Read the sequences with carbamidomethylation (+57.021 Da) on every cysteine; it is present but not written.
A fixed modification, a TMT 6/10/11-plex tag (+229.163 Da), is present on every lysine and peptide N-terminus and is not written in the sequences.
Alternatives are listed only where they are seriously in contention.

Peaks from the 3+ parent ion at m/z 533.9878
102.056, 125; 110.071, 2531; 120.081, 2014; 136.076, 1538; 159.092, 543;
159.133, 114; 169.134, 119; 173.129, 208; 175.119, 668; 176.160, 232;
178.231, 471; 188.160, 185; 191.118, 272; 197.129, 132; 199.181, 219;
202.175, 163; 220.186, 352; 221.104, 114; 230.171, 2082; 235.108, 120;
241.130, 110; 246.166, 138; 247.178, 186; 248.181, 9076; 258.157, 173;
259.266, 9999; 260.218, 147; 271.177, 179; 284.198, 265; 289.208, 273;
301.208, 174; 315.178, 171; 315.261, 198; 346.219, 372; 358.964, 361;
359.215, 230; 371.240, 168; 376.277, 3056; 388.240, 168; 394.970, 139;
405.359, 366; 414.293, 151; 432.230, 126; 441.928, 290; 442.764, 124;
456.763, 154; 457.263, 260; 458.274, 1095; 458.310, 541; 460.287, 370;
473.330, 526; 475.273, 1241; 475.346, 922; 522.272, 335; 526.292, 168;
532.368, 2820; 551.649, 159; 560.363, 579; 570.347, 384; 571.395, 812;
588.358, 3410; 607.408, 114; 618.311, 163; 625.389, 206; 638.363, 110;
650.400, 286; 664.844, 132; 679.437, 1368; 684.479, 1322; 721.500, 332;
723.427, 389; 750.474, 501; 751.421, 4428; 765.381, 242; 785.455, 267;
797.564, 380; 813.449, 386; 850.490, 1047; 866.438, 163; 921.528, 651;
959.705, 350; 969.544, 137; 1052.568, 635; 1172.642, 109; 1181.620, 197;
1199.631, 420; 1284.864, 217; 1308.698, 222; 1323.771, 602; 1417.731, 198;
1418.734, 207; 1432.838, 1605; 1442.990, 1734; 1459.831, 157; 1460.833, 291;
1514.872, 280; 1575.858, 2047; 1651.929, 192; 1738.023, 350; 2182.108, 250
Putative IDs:
#1 SASIYVAFGVK [99%]
Mods: only the fixed ones
Formula: C70[13C]8H124N14[15N]2O19
Share of listed intensity explained: 36%
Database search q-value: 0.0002
Organism: Bacillus subtilis
Residues the ladder does not order: S1-A2
Peaks accounted for: imm. F 120.081; imm. Y 136.076; whole tag 230.171; a1+ 289.208; y1+ 376.277; b2+ 388.240; b3-H2O+ 457.263; b3+ 475.273; y2+ 475.346; y3+ 532.368; a4+ 560.363; b4-H2O+ 570.347; b4+ 588.358; y4+ 679.437; a5+ 723.427; y5+ 750.474; b5+ 751.421; b6+ 850.490; b7+ 921.528

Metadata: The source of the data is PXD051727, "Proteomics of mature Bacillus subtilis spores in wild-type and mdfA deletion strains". Organism: Bacillus subtilis PY79. The sample: strain: PY79; material: mature spores; extract: high pH reversed-phase peptide fraction; fraction: 8. Protease: trypsin. The instrument in this experiment was Orbitrap Fusion.